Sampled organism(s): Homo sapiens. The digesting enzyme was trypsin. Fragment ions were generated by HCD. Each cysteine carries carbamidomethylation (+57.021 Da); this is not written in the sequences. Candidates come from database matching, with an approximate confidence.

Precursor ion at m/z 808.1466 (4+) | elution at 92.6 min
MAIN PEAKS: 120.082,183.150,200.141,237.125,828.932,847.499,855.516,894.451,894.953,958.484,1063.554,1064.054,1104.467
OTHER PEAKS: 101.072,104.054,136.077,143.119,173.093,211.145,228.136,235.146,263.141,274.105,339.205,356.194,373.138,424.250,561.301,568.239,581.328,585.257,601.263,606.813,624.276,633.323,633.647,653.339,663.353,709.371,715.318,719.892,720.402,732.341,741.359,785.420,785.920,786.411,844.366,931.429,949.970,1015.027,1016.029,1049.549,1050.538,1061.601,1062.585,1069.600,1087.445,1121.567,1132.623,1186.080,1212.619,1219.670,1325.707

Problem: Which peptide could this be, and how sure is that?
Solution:
  NLQDNFQEDPIQMSMIIYSCLKEERK (confidence 0.99)

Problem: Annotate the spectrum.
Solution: 101.072 = Imm-Q | 104.054 = Imm-M | 120.082 = Imm-F | 136.077 = Imm-Y | 183.150 = internal PI-CO | 200.141 = a2 | 211.145 = internal PI | 228.136 = b2 | 339.205 = internal PIQ | 356.194 = b3 | 373.138 = internal QED | 561.301 = y4 | 568.239 = b5-NH3 | 606.813 = y9^2 | 663.353 = y10^2 | 709.371 = y17^3 | 715.318 = b6-NH3 | 719.892 = y11^2 | 732.341 = b6 | 785.420 = y12^2 | 785.920 = y12^2 13C | 828.932 = y13^2 | 894.451 = y14^2 | 894.953 = y14^2 13C | 949.970 = y15-NH3^2 | 958.484 = y15^2 | 1015.027 = y16^2 | 1049.549 = y8 | 1063.554 = y17^2 | 1064.054 = y17^2 13C | 1087.445 = b9-NH3 | 1104.467 = b9 | 1212.619 = y9 | 1325.707 = y10

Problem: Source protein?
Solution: Signal transducer and activator of transcription 1-alpha/beta (STAT1, P42224), residues 89 to 114.

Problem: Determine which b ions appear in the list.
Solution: b2, b3, b6 and b9.